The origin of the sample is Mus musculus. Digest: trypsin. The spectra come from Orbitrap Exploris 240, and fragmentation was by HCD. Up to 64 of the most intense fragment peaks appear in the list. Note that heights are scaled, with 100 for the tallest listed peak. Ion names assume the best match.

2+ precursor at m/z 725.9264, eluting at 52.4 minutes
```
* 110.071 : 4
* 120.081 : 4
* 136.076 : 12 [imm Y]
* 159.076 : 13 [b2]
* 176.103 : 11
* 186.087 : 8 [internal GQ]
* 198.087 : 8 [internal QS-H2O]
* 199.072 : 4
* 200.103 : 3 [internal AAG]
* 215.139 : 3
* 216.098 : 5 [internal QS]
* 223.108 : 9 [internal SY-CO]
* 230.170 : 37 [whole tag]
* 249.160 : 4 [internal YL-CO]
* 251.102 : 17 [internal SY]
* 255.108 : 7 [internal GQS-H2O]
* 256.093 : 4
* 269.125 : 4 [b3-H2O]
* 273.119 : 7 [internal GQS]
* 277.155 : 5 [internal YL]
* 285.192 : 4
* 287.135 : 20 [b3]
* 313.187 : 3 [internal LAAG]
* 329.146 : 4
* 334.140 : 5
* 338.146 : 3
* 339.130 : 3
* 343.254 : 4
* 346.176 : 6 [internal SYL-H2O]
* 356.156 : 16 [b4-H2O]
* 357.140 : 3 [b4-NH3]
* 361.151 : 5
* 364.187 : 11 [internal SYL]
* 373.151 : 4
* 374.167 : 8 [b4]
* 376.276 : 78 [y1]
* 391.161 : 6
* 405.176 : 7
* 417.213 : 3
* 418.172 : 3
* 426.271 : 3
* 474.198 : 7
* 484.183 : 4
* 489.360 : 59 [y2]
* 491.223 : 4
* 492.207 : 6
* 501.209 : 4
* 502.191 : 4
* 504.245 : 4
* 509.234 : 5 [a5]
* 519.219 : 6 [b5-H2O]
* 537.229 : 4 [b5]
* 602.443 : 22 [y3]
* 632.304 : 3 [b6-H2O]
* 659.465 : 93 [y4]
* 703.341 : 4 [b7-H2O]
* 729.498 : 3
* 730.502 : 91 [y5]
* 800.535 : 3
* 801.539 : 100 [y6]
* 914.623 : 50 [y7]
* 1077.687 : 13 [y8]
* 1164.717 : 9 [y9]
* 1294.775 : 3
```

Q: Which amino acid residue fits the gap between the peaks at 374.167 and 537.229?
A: With a residue mass of 163.063, tyrosine (Y) matches the gap of 163.062.

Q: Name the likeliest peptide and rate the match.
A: TGQSYLAAGLLK[+229.1629] 99%

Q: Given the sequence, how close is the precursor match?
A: That is an error of -0.8 ppm, since the calculated m/z is 725.9270.

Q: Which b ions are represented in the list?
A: b2, b3, b4 and b5.